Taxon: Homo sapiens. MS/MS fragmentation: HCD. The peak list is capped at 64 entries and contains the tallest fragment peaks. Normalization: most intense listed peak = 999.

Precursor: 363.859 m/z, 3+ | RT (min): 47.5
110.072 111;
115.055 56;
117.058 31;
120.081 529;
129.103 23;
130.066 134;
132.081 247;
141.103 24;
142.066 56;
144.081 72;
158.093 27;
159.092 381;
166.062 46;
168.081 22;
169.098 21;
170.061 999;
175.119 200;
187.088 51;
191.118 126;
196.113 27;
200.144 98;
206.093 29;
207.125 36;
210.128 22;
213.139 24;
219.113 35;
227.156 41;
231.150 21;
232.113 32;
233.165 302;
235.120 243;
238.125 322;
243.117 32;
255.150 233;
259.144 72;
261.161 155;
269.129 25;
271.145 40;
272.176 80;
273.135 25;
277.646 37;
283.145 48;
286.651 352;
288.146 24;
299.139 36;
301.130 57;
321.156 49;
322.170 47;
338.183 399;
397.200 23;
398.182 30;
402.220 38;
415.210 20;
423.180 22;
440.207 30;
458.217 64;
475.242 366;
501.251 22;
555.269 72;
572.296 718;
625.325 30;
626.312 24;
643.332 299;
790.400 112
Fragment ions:
175.119  y1 +R
338.183  y2 +Y
475.242  y3 +H
238.125  y3^2
572.296  y4 +P
286.651  y4^2
643.332  y5 +A
322.170  y5^2
790.400  y6 +F
158.093  y1-NH3
321.156  y2-NH3
458.217  y3-NH3
555.269  y4-NH3
626.312  y5-NH3
272.176  a2
141.103  internal AP-CO
169.098  internal AP
191.118  internal FA-CO
207.125  internal PH-CO
219.113  internal FA
233.165  internal LF-CO
235.120  internal PH
261.161  internal LF
273.135  internal HY-CO
301.130  internal HY
398.182  internal PHY
110.072  imm. H
120.081  imm. F
159.092  imm. W
Putative peptide: WLFAPHYR (confidence 0.99)
PTMs: none
Formula: C55H72N14O10
Calculated mass: 1088.5556 Da
Intensity explained: 65%
Bonds covered: 6 of 7
Species: Homo sapiens
Residues whose order the peaks leave open: W1-L2